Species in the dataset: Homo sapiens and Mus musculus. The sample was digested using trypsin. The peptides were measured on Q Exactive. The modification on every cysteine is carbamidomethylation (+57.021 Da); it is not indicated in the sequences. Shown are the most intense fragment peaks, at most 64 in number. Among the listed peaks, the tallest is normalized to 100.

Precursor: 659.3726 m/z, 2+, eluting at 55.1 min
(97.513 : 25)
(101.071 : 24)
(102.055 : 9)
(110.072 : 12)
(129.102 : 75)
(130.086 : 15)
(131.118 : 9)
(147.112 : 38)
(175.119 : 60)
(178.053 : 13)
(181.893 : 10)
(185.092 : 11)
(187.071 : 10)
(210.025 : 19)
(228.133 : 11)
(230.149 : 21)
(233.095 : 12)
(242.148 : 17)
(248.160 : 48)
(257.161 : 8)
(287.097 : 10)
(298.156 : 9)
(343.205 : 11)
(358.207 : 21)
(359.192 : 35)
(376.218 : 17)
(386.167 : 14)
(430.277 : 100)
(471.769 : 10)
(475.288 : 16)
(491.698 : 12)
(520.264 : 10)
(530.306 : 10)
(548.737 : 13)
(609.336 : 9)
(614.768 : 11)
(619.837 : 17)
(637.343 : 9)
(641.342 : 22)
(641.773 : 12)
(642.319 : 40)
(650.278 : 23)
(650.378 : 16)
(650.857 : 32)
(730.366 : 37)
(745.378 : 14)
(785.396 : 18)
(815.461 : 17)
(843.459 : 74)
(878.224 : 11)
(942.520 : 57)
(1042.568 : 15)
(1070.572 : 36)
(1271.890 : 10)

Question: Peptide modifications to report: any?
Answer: No, none to report.

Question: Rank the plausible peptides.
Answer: {"TRTEELIVQTK": 0.99}

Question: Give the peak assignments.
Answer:
101.071	Imm-Q
102.055	Imm-E
129.102	y1-H2O
130.086	y1-NH3
147.112	y1
228.133	int. VQ
230.149	y2-H2O
248.160	y2
358.207	y3-H2O
359.192	y3-NH3
376.218	y3
471.769	b8(2+)
475.288	y4
650.378	prec-H2O(2+)
650.857	prec-NH3(2+)
730.366	b6
815.461	a7
843.459	b7
942.520	b8
1042.568	y9-H2O
1070.572	b9